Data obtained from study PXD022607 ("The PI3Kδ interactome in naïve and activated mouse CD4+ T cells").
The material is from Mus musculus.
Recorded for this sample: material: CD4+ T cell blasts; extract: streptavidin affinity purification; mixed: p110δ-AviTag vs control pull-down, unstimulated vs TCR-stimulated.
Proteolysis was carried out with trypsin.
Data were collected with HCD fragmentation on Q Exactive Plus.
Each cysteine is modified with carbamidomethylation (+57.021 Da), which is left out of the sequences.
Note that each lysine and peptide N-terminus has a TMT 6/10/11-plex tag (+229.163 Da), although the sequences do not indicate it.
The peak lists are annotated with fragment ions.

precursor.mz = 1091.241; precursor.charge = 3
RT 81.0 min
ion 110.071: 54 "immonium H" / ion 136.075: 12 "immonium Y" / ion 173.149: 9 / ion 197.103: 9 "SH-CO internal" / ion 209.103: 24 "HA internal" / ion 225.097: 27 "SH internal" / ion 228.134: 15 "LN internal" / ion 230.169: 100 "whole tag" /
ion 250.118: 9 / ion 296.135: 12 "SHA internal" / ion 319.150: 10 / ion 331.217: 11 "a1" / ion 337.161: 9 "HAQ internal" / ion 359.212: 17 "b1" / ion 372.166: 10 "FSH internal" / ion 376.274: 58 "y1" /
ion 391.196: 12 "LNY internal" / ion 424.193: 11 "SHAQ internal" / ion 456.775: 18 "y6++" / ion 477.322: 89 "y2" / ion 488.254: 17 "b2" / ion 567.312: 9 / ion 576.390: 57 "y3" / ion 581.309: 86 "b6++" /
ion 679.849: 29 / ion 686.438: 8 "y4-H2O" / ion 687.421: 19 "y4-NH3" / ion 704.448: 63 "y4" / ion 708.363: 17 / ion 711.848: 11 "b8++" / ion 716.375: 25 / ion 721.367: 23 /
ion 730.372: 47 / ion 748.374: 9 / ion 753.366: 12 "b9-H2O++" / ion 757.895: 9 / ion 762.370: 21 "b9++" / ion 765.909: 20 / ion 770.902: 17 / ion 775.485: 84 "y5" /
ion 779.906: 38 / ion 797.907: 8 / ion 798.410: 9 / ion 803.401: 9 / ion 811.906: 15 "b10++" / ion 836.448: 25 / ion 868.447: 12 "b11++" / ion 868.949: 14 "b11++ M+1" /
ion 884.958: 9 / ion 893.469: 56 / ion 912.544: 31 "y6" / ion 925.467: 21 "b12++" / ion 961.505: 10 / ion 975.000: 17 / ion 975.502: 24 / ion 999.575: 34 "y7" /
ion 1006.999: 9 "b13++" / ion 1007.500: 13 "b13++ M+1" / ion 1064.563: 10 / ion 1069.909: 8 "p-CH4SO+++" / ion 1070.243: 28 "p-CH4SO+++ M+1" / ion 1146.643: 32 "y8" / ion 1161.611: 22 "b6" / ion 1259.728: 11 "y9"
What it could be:
1. EENKSDM[Oxidation]NTVLNYIFSHAQVTK (firm)
Mods: oxidation on M7
Molecular formula: C135[13C]12H234N33[15N]3O45S
Matched intensity: 71%
Bond coverage: 17 of 21
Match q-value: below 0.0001
Order not shown by the fragments: N3-D6, M7-N8